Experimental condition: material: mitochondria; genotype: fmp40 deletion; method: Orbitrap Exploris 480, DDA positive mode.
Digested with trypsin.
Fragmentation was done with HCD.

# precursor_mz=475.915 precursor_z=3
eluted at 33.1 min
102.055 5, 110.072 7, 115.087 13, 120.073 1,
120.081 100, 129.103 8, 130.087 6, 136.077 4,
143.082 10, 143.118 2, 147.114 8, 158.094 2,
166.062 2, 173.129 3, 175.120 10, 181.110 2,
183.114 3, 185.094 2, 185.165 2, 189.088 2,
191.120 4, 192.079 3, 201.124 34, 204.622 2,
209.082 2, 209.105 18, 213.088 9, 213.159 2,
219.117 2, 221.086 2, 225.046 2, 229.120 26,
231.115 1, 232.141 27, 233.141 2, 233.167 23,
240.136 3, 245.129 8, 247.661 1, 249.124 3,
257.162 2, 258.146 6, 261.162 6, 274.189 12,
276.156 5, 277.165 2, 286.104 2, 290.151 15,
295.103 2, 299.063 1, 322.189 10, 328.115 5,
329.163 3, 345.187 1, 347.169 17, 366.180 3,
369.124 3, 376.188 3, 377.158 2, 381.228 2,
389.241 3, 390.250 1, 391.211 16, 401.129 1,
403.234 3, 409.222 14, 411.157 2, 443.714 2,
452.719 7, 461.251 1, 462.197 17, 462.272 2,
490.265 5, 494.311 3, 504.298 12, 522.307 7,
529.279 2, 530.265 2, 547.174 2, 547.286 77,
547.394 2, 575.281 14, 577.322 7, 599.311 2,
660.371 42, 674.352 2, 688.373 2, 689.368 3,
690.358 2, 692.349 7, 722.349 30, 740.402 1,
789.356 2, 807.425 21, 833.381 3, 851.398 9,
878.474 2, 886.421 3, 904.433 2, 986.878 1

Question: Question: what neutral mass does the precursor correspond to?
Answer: With 1.00728 as the proton mass, (m/z − 1.00728) × 3 = 1424.723 Da.

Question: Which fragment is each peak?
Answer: [(147.114, "y1 +K"), (276.156, "y2 +E"), (389.241, "y3 +L"), (577.322, "y5 +TS"), (692.349, "y6 +D"), (904.433, "y8 +PD"), (452.719, "y8++"), (209.105, "b2 +AH"), (322.189, "b3 +I"), (409.222, "b4 +S"), (522.307, "b5 +L"), (129.103, "y1-H2O"), (130.087, "y1-NH3"), (258.146, "y2-H2O"), (886.421, "y8-H2O"), (443.714, "y8-H2O++"), (391.211, "b4-H2O"), (504.298, "b5-H2O"), (181.110, "a2"), (381.228, "a4"), (494.311, "a5"), (102.055, "Imm-E"), (110.072, "Imm-H")]

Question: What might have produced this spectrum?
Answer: AHISLPDDTSLEK
Confidence: firm

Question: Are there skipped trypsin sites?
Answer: No site was missed.